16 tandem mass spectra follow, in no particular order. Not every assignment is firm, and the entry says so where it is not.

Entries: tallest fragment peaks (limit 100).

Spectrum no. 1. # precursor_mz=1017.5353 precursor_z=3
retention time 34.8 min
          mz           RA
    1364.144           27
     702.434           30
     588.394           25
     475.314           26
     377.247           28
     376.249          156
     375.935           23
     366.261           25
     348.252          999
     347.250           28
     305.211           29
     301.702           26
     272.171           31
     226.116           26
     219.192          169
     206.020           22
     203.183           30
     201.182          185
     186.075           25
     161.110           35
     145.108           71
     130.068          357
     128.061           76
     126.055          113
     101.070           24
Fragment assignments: nothing assigned
Best hit: no reliable match

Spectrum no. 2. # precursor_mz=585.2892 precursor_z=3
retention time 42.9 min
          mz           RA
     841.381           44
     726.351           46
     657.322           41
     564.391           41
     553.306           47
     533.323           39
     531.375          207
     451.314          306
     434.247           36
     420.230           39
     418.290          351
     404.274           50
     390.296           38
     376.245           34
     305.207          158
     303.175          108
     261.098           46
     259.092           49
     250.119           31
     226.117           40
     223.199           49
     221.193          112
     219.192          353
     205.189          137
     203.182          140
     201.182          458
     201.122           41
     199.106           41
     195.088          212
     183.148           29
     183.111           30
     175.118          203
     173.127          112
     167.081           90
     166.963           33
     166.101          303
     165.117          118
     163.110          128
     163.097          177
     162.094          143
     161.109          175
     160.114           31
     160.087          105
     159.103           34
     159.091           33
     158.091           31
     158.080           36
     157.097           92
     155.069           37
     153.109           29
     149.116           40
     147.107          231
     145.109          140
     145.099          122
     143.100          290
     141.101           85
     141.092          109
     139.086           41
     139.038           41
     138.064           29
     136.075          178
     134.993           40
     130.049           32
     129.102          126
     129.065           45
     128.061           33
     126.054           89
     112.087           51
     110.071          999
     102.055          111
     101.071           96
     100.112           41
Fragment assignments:
- 175.118: y_1+ +R
- 303.175: y_2+ +Q
- 657.322: y_5+ +PQE
- 418.290: b_1+ +[iTRAQ8plex]-I
- 531.375: b_2+ +I
- 726.351: b_9++
- 158.091: y_1-NH3+
- 841.381: y_7-H3PO4+
- 390.296: a_1+
- 101.071: Q immonium
- 102.055: E immonium
- 110.071: H immonium
- 112.087: R-NH3 immonium
Best hit: [iTRAQ8plex]-IIHFDS[Phospho]PQEQR
Match confidence: 0.40
Next best: anything else, probability 0.60

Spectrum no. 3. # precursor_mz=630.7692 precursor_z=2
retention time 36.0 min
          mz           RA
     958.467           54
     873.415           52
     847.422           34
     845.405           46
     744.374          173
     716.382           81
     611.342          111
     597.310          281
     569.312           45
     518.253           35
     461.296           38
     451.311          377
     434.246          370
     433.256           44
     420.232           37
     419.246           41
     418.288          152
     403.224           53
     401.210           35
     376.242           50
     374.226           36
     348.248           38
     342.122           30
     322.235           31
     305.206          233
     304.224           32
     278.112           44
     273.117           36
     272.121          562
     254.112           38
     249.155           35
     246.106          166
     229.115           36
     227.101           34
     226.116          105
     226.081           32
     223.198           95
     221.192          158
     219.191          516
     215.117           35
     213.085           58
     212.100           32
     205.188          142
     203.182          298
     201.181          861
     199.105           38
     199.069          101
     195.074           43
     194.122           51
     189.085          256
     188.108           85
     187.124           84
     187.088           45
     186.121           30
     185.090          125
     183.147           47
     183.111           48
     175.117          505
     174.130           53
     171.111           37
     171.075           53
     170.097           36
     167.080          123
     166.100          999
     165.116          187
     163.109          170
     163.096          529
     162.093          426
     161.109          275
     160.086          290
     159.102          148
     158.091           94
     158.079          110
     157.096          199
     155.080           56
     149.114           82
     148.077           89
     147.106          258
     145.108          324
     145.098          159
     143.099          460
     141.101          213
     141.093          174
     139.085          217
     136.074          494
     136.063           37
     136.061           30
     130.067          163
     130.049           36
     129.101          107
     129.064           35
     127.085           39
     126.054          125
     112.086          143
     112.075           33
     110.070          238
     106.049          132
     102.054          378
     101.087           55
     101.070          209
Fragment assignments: nothing assigned
Best hit: no peptide assigned

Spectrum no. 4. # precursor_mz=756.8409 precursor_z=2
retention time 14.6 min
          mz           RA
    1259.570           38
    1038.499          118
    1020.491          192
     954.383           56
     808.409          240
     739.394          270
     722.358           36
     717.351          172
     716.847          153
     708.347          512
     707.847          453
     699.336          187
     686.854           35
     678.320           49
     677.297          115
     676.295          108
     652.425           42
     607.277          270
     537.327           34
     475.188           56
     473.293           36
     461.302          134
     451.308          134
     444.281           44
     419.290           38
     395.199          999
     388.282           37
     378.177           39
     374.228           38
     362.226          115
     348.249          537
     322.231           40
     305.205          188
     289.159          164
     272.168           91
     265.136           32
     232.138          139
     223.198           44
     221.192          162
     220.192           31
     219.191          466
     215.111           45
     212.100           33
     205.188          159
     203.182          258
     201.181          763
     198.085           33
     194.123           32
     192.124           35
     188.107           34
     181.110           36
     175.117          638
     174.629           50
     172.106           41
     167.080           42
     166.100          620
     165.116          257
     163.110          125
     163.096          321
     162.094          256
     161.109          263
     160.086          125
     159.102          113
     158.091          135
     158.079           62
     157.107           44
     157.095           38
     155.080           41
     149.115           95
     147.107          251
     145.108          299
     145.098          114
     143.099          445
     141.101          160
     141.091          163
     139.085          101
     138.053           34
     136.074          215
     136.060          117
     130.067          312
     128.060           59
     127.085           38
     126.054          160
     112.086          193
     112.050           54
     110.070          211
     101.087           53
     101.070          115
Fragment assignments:
- 175.117: y_1+ +R
- 232.138: y_2+ +G
- 395.199: y_3+ +Y
- 607.277: y_5+ +PD
- 739.394: b_3+ +[iTRAQ8plex]-RYD
- 157.107: y_1-H2O+
- 158.091: y_1-NH3+
- 215.111: y_2-NH3+
- 378.177: y_3-NH3+
- 676.295: y_6-H3PO4+
- 954.383: y_8-H3PO4+
- 808.409: b_4-H3PO4+
- 1020.491: b_6-H3PO4+
- 707.847: precursor-H3PO4++
- 112.086: R-NH3 immonium
- 136.074: Y immonium
- 708.347: precursor-H3PO4++ isotope
Best hit: [iTRAQ8plex]-RYDS[Phospho]PDYGR
Match confidence: 0.95
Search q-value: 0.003
From protein: Zinc finger matrin-type protein CG9776 (CG9776, Q9V468)
Protein's organism: Drosophila melanogaster

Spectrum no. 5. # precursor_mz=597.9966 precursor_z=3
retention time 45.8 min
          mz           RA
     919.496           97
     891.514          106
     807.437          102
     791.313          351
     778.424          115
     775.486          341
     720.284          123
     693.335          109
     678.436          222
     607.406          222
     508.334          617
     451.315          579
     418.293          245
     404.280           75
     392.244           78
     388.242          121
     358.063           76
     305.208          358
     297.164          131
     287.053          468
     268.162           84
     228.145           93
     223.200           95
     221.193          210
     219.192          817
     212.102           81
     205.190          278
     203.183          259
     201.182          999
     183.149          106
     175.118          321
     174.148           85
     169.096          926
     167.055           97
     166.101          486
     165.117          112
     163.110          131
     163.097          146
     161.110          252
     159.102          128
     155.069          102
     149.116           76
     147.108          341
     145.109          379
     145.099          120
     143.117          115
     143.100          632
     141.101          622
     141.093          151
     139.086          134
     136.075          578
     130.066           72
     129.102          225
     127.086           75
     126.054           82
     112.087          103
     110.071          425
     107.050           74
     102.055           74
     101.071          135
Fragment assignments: nothing assigned
Best hit: none found

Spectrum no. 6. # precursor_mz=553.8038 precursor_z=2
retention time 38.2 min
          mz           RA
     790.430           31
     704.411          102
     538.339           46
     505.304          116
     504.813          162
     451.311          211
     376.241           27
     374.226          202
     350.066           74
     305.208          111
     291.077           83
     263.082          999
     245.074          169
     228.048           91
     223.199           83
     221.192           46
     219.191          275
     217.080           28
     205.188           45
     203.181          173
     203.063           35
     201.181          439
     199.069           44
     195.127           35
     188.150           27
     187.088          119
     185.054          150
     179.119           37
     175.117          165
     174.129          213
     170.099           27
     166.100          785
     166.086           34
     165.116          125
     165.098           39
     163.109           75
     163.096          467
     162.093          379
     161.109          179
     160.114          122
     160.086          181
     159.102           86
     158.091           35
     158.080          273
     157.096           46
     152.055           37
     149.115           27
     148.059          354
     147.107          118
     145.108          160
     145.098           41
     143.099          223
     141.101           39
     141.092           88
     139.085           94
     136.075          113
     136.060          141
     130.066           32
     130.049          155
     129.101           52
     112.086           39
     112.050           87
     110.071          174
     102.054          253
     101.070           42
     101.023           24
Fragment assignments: nothing assigned
Best hit: unknown

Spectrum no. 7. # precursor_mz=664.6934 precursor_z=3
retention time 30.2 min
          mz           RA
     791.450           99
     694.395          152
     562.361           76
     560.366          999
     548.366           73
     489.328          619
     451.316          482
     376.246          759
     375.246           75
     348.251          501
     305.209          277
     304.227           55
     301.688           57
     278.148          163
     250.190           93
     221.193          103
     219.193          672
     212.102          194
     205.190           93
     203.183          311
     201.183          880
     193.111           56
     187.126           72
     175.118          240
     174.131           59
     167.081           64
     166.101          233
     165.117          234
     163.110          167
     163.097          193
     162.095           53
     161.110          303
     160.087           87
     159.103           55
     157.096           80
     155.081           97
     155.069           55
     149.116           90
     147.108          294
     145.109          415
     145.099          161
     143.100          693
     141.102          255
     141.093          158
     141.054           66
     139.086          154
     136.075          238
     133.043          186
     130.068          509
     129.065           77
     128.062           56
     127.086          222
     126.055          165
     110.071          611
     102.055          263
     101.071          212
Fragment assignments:
- 451.316: y_1+ +K[iTRAQ8plex]
- 694.395: y_3+ +NE
- 791.450: y_4+ +P
- 376.246: b_1+ +[iTRAQ8plex]-A
- 489.328: b_2+ +I
- 560.366: b_3+ +A
- 348.251: a_1+
- 102.055: E immonium
- 133.043: C(cam) immonium
- 305.209: intact tag
Best hit: [iTRAQ8plex]-AIAPPTEC[Carbamidomethyl]GPNEK[iTRAQ8plex]
Match confidence: 0.75
Next best: anything else, probability 0.25

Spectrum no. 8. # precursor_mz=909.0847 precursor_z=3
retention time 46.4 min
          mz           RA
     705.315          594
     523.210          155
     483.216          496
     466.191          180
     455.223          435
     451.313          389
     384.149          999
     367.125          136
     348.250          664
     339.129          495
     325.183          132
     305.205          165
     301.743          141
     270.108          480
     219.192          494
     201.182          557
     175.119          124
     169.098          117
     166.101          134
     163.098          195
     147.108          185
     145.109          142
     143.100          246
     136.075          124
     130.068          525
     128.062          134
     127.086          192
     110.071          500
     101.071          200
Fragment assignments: nothing assigned
Best hit: unassigned

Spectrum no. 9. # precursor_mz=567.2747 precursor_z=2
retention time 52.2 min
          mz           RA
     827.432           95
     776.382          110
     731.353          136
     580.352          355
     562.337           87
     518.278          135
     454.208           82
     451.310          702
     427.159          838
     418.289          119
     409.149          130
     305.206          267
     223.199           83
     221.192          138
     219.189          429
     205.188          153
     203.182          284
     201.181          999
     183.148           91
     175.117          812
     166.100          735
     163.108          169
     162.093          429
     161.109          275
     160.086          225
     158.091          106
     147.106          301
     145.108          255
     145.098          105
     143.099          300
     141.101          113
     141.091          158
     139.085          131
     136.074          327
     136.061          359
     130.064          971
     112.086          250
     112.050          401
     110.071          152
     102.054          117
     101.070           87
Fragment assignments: nothing assigned
Best hit: no peptide assigned

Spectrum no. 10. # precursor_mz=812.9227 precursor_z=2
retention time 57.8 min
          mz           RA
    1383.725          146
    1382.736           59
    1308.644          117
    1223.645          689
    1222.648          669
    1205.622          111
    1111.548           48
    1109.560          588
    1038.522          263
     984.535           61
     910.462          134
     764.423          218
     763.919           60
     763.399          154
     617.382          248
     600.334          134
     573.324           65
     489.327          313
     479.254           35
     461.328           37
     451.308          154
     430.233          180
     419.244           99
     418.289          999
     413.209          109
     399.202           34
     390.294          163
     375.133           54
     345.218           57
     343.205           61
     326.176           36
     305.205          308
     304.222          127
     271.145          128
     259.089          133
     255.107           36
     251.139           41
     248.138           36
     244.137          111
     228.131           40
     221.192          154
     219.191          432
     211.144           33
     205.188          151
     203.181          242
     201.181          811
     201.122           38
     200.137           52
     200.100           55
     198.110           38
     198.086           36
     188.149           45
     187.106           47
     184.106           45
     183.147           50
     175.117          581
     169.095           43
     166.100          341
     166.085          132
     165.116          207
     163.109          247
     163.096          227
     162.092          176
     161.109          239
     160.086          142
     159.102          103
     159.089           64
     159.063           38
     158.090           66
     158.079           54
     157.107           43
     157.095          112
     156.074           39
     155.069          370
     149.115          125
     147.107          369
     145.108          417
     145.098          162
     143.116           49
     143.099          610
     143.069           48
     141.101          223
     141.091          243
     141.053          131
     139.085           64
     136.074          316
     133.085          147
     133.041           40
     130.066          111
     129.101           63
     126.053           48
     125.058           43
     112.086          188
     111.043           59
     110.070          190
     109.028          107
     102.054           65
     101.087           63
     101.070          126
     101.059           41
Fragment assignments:
- 175.117: y_1+ +R
- 418.289: b_1+ +[iTRAQ8plex]-L
- 489.327: b_2+ +A
- 617.382: b_3+ +Q
- 984.535: b_6+ +FYG
- 157.107: y_1-H2O+
- 158.090: y_1-NH3+
- 244.137: y_2-H3PO4+
- 343.205: y_3-H3PO4+
- 430.233: y_4-H3PO4+
- 600.334: y_6-H3PO4+
- 763.399: y_7-H3PO4+
- 910.462: y_8-H3PO4+
- 1038.522: y_9-H3PO4+
- 1109.560: y_10-H3PO4+
- 390.294: a_1+
- 461.328: a_2+
- 763.919: precursor-H3PO4++
- 101.070: Q immonium
- 112.086: R-NH3 immonium
- 136.074: Y immonium
Best hit: [iTRAQ8plex]-LAQFYGISVS[Phospho]R
Match confidence: 0.90
From protein: Uncharacterized protein, isoform B (Dmel\CG7737, A0A0B4LET0)
Protein's organism: Drosophila melanogaster

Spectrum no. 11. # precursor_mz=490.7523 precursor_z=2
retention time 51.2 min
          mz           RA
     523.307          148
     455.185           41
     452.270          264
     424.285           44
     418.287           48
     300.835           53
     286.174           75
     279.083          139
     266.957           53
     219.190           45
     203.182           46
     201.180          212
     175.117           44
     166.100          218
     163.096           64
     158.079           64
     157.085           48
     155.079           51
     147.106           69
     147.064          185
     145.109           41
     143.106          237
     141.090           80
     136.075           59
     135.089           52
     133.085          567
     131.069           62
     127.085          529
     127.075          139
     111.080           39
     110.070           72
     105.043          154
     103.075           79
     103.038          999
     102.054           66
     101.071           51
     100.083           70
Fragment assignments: nothing assigned
Best hit: not identified

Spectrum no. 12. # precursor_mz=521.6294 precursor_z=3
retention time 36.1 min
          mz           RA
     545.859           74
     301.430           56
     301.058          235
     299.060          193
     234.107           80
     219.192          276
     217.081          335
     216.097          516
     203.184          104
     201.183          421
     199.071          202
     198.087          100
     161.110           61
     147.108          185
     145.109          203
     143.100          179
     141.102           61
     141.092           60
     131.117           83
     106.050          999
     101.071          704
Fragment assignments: nothing assigned
Best hit: not identified

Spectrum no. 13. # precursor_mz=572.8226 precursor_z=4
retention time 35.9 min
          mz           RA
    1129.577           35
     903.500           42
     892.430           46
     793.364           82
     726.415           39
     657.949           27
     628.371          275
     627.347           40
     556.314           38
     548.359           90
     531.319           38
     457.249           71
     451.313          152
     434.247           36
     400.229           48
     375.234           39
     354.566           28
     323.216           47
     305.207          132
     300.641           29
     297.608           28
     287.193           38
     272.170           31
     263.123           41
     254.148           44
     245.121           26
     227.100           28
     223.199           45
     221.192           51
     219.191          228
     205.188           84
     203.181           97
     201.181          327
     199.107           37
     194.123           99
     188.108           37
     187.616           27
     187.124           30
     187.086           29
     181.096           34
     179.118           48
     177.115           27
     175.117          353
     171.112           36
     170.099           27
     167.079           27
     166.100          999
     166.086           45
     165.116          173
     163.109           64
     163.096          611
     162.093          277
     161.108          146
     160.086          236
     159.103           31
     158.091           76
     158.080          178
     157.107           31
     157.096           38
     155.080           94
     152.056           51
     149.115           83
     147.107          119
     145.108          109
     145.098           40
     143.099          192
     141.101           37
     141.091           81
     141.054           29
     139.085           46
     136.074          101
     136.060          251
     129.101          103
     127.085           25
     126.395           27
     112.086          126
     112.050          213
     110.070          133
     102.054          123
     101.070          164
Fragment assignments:
- 175.117: y_1+ +R
- 375.234: y_3+ +IS
- 531.319: y_5+ +GV
- 628.371: y_6+ +P
- 903.500: y_8+ +FQ
- 1129.577: y_10+ +PE
- 157.107: y_1-H2O+
- 158.091: y_1-NH3+
- 245.121: y_2-NH3+
- 101.070: Q immonium
- 102.054: E immonium
- 112.086: R-NH3 immonium
Best hit: [iTRAQ8plex]-VRK[iTRAQ8plex]S[Phospho]PEFQPGVISR
Match confidence: 0.70
Next best: anything else, probability 0.30

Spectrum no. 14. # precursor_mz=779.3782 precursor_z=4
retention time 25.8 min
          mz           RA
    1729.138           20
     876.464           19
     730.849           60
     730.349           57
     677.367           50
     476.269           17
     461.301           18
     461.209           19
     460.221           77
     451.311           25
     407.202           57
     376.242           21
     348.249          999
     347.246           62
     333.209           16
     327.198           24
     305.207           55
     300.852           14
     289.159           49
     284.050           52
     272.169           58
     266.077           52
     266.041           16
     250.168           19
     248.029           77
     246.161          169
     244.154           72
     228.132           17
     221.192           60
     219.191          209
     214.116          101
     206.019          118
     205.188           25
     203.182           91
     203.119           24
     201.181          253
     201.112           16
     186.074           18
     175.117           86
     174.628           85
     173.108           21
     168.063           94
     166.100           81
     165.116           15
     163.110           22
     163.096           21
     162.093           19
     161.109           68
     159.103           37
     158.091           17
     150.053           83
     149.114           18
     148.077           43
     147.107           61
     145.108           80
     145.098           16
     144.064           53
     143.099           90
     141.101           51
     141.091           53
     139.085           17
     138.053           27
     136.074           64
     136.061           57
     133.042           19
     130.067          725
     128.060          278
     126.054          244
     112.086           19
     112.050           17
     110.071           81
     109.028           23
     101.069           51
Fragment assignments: nothing assigned
Best hit: unidentified

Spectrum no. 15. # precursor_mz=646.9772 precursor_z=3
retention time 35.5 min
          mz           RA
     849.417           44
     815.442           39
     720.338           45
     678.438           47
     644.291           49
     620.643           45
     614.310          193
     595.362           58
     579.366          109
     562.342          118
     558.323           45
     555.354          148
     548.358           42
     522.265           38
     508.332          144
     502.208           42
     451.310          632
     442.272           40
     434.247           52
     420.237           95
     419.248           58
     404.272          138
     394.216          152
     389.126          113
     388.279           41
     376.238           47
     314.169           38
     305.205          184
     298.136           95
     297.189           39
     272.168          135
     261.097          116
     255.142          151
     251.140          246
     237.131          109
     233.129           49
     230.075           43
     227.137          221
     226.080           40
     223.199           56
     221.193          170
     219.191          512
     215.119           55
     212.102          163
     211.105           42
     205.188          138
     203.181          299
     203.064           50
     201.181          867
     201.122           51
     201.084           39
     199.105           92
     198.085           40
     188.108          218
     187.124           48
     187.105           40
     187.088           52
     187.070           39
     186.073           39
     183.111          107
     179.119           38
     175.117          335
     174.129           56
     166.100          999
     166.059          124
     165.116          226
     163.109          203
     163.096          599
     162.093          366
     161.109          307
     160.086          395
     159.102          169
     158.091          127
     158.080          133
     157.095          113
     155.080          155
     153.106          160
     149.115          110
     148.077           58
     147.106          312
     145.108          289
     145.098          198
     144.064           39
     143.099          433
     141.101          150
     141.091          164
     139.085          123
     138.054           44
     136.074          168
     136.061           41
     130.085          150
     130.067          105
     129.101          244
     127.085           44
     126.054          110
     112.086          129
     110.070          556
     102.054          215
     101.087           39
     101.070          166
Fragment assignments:
- 175.117: y_1+ +R
- 272.168: y_2+ +P
- 442.272: y_4+ +GL
- 555.354: y_5+ +L
- 419.248: b_1+ +[iTRAQ8plex]-N
- 394.216: b_4++ +RPD
- 158.091: y_1-NH3+
- 255.142: y_2-NH3+
- 558.323: b_2-NH3+
- 614.310: precursor-H3PO4+++
- 102.054: E immonium
- 112.086: R-NH3 immonium
Best hit: [iTRAQ8plex]-NRPDAS[Phospho]DEDLGLPR
Match confidence: 0.40
Next best: anything else, probability 0.60

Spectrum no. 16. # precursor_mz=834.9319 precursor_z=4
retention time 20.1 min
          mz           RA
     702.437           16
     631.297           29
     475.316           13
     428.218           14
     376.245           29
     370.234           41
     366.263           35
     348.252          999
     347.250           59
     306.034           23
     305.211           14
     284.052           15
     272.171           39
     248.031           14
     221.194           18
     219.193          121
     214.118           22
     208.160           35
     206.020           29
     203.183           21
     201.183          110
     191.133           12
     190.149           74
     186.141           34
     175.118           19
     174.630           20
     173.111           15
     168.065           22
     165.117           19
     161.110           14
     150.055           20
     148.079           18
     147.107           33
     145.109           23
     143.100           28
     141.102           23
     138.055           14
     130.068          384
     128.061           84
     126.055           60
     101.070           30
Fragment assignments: nothing assigned
Best hit: no peptide assigned

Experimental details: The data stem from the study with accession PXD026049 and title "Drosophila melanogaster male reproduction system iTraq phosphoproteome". Sampled organism(s): Drosophila melanogaster. The study asks how Wolbachia (wMel) infection changes the phosphoproteome of the male reproductive system of Drosophila melanogaster, in relation to spermatogenesis. Male reproductive systems from Wolbachia-infected flies and uninfected (Wolbachia-free) flies were compared in three biological replicates each using iTRAQ labelling and phosphopeptide enrichment. Male reproductive systems (testis, accessory gland, ejaculatory duct and bulb) dissected; proteins extracted, digested, iTRAQ-labelled, phosphopeptides enriched with TiO2; LC-MS/MS on Q Exactive HF. Recorded for this sample: material: male reproductive system (testis, accessory gland, ejaculatory duct, ejaculatory bulb); extract: TiO2 phosphopeptide enrichment; mixed conditions: Wolbachia wMel-infected and uninfected males, 3 replicates each. The proteins underwent trypsin digestion. The instrument in this experiment was Q Exactive HF; ions were fragmented by HCD.